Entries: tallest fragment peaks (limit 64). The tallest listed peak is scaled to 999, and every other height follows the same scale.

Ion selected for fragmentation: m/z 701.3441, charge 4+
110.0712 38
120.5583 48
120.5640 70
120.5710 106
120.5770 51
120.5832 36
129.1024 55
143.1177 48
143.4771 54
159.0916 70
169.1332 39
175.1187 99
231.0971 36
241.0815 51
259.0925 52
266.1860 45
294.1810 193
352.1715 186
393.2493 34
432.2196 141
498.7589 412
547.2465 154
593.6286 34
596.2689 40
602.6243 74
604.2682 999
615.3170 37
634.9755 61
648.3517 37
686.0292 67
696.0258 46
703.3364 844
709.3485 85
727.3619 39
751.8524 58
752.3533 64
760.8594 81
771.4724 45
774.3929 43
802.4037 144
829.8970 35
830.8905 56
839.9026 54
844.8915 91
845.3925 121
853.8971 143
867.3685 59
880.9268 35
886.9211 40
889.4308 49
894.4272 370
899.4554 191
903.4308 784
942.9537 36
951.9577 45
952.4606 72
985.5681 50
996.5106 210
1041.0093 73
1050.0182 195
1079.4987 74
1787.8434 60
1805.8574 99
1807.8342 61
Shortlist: {"EEIQNIGK(cm)NDNAHWVPPVVGDQER": "very weak"}
Peak assignments: imm H 110.0712; imm W 159.0916; y1 175.1187; a2 231.0971; b2-H2O 241.0815; b2 259.0925; int. VPP 294.1810; y6++ 352.1715; int. VPPV 393.2493; y3 432.2196; y9++ 498.7589; y4 547.2465; b5-H2O 596.2689; y5 604.2682; y6 703.3364; b6-H2O 709.3485; b6 727.3619; y7 802.4037; y8 899.4554; y9 996.5106

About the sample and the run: Taxonomy: Caenorhabditis elegans. The sample: treatment: BS3 cross-linking; dose: 0.5 mM BS3; extract: in-gel trypsin digest of cross-linked bands. Proteolytic enzyme: trypsin. Run on Orbitrap Ascend.